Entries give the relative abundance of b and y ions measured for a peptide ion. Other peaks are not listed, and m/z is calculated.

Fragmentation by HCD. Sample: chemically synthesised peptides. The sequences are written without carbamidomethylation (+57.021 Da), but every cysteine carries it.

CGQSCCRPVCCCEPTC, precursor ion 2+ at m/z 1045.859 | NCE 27
(179.0485,10) <y1>;
(280.0962,11) <y2>;
(346.1180,9) <b3>;
(377.1489,100) <y3>;
(506.1915,4) <y4>;
(793.2664,3) <b12^2+>;
(826.2528,9) <y6>;
(857.7877,20) <b13^2+>;
(909.3124,18) <b7>;
(956.8379,20) <b15^2+>;
(986.2834,10) <y7>;
(1105.4336,21) <b9>;
(1182.4047,8) <y9>;
(1265.4642,11) <b10>;
(1425.4949,5) <b11>;
(1585.5255,4) <b12>;
(1714.5681,29) <b13>

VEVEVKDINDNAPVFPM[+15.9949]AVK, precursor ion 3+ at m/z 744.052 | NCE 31
(147.1128,11) <y1>;
(229.1183,100) <b2>;
(246.1812,2) <y2>;
(317.2183,4) <y3>;
(328.1867,17) <b3>;
(354.6911,1) <y6^2+>;
(452.7517,54) <y8^2+>;
(457.2293,19) <b4>;
(464.2537,3) <y4>;
(488.2702,1) <y9^2+>;
(513.7769,2) <b9^2+>;
(556.2977,7) <b5>;
(561.3065,55) <y5>;
(571.2904,11) <b10^2+>;
(628.3119,4) <b11^2+>;
(663.8304,15) <b12^2+>;
(684.3926,3) <b6>;
(708.3749,48) <y6>;
(716.3687,2) <y13^2+>;
(799.4196,12) <b7>;
(807.4433,16) <y7>;
(837.9296,3) <y15^2+>;
(887.4638,3) <y16^2+>;
(904.4961,84) <y8>;
(912.5037,7) <b8>;
(975.5332,4) <y9>;
(1001.5193,5) <y18^2+>;
(1026.5466,4) <b9>;
(1042.5221,2) <b19^2+>;
(1089.5762,3) <y10>;
(1141.5735,8) <b10>;
(1255.6165,3) <b11>;
(1326.6536,5) <b12>

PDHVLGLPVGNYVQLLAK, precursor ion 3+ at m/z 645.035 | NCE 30
(147.1128,7) <y1>;
(218.1499,13) <y2>;
(331.2340,7) <y3>;
(350.1459,8) <b3>;
(366.7056,11) <b7^2+>;
(415.2320,34) <b8^2+>;
(417.7578,3) <y7^2+>;
(444.3181,8) <y4>;
(449.2143,9) <b4>;
(493.2769,5) <b10^2+>;
(550.2984,4) <b11^2+>;
(562.2984,10) <b5>;
(572.3766,20) <y5>;
(601.3506,41) <y11^2+>;
(619.3198,30) <b6>;
(631.8300,7) <b12^2+>;
(671.4450,38) <y6>;
(732.4039,100) <b7>;
(834.5084,15) <y7>;
(928.5251,7) <b9>;
(948.5513,12) <y8>;
(985.5466,5) <b10>;
(1005.5728,64) <y9>;
(1099.5895,5) <b11>;
(1104.6411,13) <y10>;
(1201.6940,10) <y11>

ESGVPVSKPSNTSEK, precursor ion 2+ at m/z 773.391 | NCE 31
(147.1128,4) <y1>;
(217.0819,4) <b2>;
(274.1034,32) <b3>;
(276.1554,2) <y2>;
(363.1874,2) <y3>;
(373.1718,12) <b4>;
(464.2351,1) <y4>;
(470.2245,2) <b5>;
(489.2485,4) <y9^2+>;
(538.7828,2) <y10^2+>;
(569.2930,2) <b6>;
(587.3091,99) <y11^2+>;
(636.8433,3) <y12^2+>;
(665.3541,3) <y13^2+>;
(708.8701,4) <y14^2+>;
(762.3629,46) <y7>;
(890.4578,7) <y8>;
(977.4898,26) <y9>;
(1076.5582,7) <y10>;
(1173.6110,100) <y11>;
(1329.7009,1) <y13>